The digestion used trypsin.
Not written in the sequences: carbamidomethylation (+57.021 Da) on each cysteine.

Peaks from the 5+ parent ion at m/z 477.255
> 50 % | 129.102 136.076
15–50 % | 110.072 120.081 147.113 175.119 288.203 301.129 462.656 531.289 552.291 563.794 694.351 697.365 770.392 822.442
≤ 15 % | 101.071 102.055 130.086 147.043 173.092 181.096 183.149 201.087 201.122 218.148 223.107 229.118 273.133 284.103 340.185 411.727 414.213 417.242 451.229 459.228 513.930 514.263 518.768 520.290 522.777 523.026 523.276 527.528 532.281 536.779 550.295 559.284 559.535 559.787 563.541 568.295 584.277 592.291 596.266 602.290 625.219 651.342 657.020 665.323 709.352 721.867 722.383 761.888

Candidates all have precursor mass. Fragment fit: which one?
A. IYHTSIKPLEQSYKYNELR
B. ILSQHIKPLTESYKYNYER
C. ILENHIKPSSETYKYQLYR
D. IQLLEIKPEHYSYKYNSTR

Option: A; peptide: IYHTSIKPLEQSYKYNELR.

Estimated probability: 0.99
Marked peaks: [(136.076, "Imm-Y"), (694.351, "y5"), (301.129, "int YH"), (288.203, "y2"), (770.392, "y12++"), (110.072, "Imm-H"), (531.289, "y4"), (175.119, "y1"), (697.365, "b6-H2O"), (822.442, "y6"), (592.291, "y9-NH3++"), (657.020, "y16+++"), (536.779, "y8++"), (411.727, "y6++"), (584.277, "b5-H2O"), (102.055, "Imm-E"), (514.263, "y4-NH3"), (761.888, "y12-NH3++"), (201.122, "int SI"), (273.133, "int YH-CO"), (513.930, "y12+++"), (414.213, "b3"), (101.071, "Imm-Q"), (340.185, "int PLE"), (665.323, "y10++"), (417.242, "y3"), (721.867, "y11++"), (602.290, "b5")]